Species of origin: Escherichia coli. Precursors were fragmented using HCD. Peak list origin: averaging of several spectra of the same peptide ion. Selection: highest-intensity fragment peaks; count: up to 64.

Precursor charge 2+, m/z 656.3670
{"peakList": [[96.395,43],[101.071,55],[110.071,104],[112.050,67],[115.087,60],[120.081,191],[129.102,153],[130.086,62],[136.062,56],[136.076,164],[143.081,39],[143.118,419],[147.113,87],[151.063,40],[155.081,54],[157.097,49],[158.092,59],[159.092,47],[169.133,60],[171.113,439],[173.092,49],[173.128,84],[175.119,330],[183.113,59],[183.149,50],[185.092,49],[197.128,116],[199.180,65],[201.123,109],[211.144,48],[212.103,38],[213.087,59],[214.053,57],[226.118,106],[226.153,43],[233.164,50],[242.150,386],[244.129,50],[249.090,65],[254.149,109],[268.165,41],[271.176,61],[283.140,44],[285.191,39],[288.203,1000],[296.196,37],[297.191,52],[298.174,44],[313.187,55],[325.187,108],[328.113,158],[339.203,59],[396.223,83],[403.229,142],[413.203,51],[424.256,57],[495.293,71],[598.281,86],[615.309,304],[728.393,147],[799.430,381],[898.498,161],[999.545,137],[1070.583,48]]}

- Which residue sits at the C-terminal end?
  Arginine, written R.

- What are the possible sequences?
  GLAATVALPDDIR
Confidence: confident

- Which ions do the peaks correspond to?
  288.203: y_2
171.113: b_2
143.118: a_2
242.150: b_3
799.430: y_7
175.119: y_1
615.309: y_5
898.498: y_8
328.113: int. PDD
728.393: y_6
403.229: y_3
999.545: y_9
201.123: int. TV
226.118: int. AAT-H2O
598.281: y_5-NH3
173.128: int. TV-CO
396.223: b_5-H2O
495.293: b_6-H2O
271.176: y_2-NH3
115.087: int. AA-CO
158.092: y_1-NH3
213.087: int. PD
183.113: int. TV-H2O
313.187: b_4
155.081: int. AT-H2O
244.129: int. AAT
183.149: int. LP-CO
173.092: int. AT
185.092: int. PD-CO
211.144: int. LP
1070.583: y_10
143.081: int. AA
285.191: a_4